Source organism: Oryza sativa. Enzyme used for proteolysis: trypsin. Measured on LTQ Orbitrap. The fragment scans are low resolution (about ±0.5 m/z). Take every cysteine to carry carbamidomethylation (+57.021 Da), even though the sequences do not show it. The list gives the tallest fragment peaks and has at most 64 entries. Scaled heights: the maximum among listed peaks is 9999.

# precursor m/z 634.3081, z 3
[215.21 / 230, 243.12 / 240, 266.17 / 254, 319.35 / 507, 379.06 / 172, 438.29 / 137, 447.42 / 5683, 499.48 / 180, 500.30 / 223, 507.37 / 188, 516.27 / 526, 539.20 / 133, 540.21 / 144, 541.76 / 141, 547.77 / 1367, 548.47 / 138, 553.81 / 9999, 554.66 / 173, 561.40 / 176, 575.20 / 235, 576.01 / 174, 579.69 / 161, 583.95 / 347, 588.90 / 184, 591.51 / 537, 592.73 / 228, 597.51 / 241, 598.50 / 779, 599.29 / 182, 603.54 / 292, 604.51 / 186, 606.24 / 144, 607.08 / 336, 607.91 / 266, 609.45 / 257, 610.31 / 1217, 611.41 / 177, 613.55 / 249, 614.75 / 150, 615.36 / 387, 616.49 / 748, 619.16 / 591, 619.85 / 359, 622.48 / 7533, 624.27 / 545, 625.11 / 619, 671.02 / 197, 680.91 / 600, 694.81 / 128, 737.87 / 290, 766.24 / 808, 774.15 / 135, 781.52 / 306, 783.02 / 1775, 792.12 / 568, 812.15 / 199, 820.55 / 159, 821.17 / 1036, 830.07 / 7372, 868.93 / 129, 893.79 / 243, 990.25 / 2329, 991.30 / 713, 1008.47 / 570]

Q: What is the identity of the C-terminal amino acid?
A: Lysine, i.e. K.

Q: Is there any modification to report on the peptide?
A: No reportable modification.

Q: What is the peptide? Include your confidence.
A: ELPSNGHSADHKPPDATK (99%)

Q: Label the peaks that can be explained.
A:
a2 215.21
b2 243.12
y5²⁺ 266.17
y3 319.35
b9²⁺ 447.42
y16-H2O³⁺ 547.77
y16³⁺ 553.81
y11²⁺ 583.95
b6 598.50
y6-H2O 610.31
y6-H2O M+1 611.41
y13²⁺ 680.91
y14²⁺ 737.87
y15²⁺ 781.52
b15-H2O²⁺ 783.02
b15²⁺ 792.12
y16-H2O²⁺ 821.17
y16²⁺ 830.07

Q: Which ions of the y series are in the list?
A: y3, y5, y11, y13, y14, y15 and y16.